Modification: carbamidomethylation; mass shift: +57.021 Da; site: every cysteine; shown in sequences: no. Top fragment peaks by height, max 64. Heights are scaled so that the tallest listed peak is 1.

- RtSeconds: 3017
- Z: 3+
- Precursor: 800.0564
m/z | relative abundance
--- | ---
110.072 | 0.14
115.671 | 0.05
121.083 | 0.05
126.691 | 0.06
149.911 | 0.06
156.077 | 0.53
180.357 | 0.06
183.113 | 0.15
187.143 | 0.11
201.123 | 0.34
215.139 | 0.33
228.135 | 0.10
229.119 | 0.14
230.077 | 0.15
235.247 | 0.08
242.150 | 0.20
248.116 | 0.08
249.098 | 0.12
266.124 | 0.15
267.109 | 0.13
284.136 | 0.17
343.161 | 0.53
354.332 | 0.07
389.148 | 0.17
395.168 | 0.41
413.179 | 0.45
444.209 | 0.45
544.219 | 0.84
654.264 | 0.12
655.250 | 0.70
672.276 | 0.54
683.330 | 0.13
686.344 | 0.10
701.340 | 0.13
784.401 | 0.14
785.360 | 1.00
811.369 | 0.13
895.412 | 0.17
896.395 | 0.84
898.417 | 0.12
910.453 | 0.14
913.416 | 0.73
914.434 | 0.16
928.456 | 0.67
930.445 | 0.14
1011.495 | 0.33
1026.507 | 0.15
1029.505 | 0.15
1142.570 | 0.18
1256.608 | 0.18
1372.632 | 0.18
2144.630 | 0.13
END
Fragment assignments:
y1: 156.077
y2: 284.136
y3: 413.179
y4: 544.219
y5: 672.276
y6: 785.360
y7: 913.416
y8: 1026.507
b2: 229.119
b8: 928.456
b9: 1029.505
b10: 1142.570
y2-H2O: 266.124
y2-NH3: 267.109
y3-H2O: 395.168
y5-H2O: 654.264
y5-NH3: 655.250
y7-H2O: 895.412
y7-NH3: 896.395
b7-H2O: 811.369
b8-H2O: 910.453
b9-H2O: 1011.495
a2: 201.123
internal TL-CO: 187.143
internal TL: 215.139
internal QV: 228.135
internal ND: 230.077
internal IQ: 242.150
internal LND: 343.161
internal QME: 389.148
internal TLND: 444.209
H immonium: 110.072
Sequence: EVTSHFQVTLNDIQLQMEQH via the M+1 peak (very likely, 90%)
Chemical formula: C103H161N29O35S
Calculated monoisotopic mass: 2396.1431 Da
Intensity explained: 84%
Protein: Alpha-taxilin (TXLNA, P40222)
Protein's organism: Homo sapiens
Precursor neutral mass: 2397.147 Da (M+1 peak)
Residues whose order the peaks leave open: E1-V2, T3-V8, N11-D12

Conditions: Organism of origin: Homo sapiens. The fragmentation method was HCD.